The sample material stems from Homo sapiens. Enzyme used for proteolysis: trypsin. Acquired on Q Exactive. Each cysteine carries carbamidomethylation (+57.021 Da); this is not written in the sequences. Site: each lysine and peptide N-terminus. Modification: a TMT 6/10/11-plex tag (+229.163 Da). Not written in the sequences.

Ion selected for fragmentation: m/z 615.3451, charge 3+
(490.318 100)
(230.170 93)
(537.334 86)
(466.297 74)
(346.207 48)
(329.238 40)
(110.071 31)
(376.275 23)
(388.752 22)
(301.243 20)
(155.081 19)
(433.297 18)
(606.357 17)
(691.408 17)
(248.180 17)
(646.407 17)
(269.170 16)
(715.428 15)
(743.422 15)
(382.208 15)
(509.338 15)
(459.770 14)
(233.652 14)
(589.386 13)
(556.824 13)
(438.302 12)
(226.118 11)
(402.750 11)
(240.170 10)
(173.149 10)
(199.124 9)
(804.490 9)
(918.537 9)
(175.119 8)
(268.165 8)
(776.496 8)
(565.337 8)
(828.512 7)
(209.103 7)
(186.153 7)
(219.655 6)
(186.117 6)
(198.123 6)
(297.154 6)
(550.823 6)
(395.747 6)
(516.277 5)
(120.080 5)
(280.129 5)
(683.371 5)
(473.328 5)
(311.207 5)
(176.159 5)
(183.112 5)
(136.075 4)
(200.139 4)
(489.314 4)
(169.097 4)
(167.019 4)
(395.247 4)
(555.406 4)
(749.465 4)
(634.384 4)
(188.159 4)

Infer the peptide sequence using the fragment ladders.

The neutral mass is 1843.013 Da for the 3+ precursor at m/z 615.3451.

y ions, from the C-terminus, starting at water plus a proton (19.018):
y1 376.275: +357.257 = K(+229.16)
y2 433.297: +57.022 = G
y3 490.318: +57.021 = G
y4 589.386: +99.068 = V
y5 646.407: +57.021 = G
Intact peptide (MH+) less the final y ion: 1197.61 = residues left unassigned

The b series is read from the N-terminus and starts from a proton (1.007):
b1 329.238: +328.231 = V with the terminal +229.16
b2 466.297: +137.059 = H
b3 537.334: +71.037 = A
b4 634.384: +97.050 = P
b5 691.408: +57.024 = G
b6 804.490: +113.082 = L/I
b7 918.537: +114.047 = N

Joining the ladders at b 918.537 and y 646.407: 280.08 = residues left unassigned

The steps fix VHAPGLN<gap 280.08>GVGGK, where a mass stands for residues that they leave open. Read L as L or I.

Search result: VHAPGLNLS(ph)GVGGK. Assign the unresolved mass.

The gap of 280.08 is LS(ph), calculated 280.082.
Calculated mass 1843.012 Da; observed 1843.013 Da.

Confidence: 0.99
Fragment ions:
y3	490.32
tag ion	230.17
b3	537.33
b2	466.30
b5^2	346.21
b1	329.24
H immonium	110.07
y1	376.28
a1	301.24
internal PG	155.08
y2	433.30
b5	691.41
y5	646.41
b3^2	269.17
y6-H3PO4	715.43
internal PGLN	382.21
a3	509.34
b7^2	459.77
b2^2	233.65
y4	589.39
a2	438.30
internal APG	226.12
b6^2	402.75
b6	804.49
b7	918.54
internal PGL	268.17
a6	776.50
y7-H3PO4	828.51
internal HA	209.10
b9-H3PO4^2	550.82
internal AP	169.10
b4	634.38